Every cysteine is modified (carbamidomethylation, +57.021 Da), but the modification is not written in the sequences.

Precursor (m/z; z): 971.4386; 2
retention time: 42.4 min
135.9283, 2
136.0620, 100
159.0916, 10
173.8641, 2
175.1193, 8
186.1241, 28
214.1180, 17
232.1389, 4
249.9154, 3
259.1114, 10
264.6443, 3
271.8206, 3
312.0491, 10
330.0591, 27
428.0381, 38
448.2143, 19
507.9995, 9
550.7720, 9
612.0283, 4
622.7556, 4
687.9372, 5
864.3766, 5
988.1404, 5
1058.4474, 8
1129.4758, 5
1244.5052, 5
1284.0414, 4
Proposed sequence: NVLGWQDAGHAETDSEGR
How sure: 90%
Mods: none
Formula: C80H120N26O31
Mass error: +0.7 ppm
Backbone bonds with an ion: 8 of 17
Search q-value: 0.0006
Observed mass: 1940.863 Da
Residues the ladder does not order: N1-V2, L3-Q6, G9-H10, A11-D14, S15-E16
Matched peaks:
- 175.1193: y1
- 232.1389: y2
- 448.2143: y4
- 864.3766: y8
- 1058.4474: y10
- 1129.4758: y11
- 1244.5052: y12
- 622.7556: y12^2
- 214.1180: b2
- 186.1241: a2
- 159.0916: immonium W

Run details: Enzyme: trypsin.